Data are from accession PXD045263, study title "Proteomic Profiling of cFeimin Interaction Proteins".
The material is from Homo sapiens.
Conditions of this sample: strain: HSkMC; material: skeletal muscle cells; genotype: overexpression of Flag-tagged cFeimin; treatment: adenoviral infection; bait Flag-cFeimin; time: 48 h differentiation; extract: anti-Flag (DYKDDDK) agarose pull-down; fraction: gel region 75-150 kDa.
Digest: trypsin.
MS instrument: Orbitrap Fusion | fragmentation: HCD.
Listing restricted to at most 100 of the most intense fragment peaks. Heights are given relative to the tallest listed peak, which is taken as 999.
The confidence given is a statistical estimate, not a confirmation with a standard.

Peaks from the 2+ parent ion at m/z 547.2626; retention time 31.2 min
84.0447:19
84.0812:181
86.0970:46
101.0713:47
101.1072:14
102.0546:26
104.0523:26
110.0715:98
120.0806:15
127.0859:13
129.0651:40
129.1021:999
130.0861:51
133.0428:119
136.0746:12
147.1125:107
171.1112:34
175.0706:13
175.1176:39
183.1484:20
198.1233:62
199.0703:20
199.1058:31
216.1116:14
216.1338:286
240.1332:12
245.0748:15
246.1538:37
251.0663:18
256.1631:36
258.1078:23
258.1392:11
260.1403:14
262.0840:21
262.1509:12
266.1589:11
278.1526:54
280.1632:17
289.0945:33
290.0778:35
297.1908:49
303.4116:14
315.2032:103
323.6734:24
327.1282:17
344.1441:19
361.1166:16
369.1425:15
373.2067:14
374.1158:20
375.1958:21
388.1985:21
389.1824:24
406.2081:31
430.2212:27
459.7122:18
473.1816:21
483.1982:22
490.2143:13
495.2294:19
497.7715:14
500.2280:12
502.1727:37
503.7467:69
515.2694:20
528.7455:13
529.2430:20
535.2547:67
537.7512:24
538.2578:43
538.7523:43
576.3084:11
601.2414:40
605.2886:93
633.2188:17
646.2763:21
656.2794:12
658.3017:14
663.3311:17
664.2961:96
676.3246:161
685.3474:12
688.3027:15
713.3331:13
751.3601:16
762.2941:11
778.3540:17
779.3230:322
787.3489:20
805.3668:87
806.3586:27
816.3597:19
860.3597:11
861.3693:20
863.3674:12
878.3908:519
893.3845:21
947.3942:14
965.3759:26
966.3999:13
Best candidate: SKVDEEQMK
How sure: 0.99
Not ruled out: none found
Formula: C44H76N12O18S; Calculated monoisotopic mass: 1092.5121 Da; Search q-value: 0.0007; Source protein: X-ray repair cross-complementing protein 5 (XRCC5, P13010); Organism: Homo sapiens; Neutral mass: 1092.511 Da; Specificity: one end was not made by the enzyme
Annotation: 129.1021: y1-H2O, 878.3908: y7, 779.3230: y6, 216.1338: b2, 84.0812: imm. K-NH3, 147.1125: y1, 315.2032: b3, 664.2961: y5, 503.7467: y8(2+), 535.2547: y4, 198.1233: b2-H2O, 278.1526: y2, 130.0861: y1-NH3, 297.1908: b3-H2O, 101.0713: imm. Q, 538.7523: p-NH3(2+), 538.2578: p-H2O(2+), 406.2081: y3, 199.1058: b2-NH3, 102.0546: imm. E, 104.0523: imm. M, 389.1824: y3-NH3, 258.1078: internal-EQ, 388.1985: y3-H2O, 861.3693: y7-NH3, 374.1158: internal-DEE, 84.0447: imm. E-H2O, 495.2294: y8-NH3(2+), 344.1441: internal-VDE, 245.0748: internal-DE, 260.1403: y2-H2O, 101.1072: imm. K, 762.2941: y6-NH3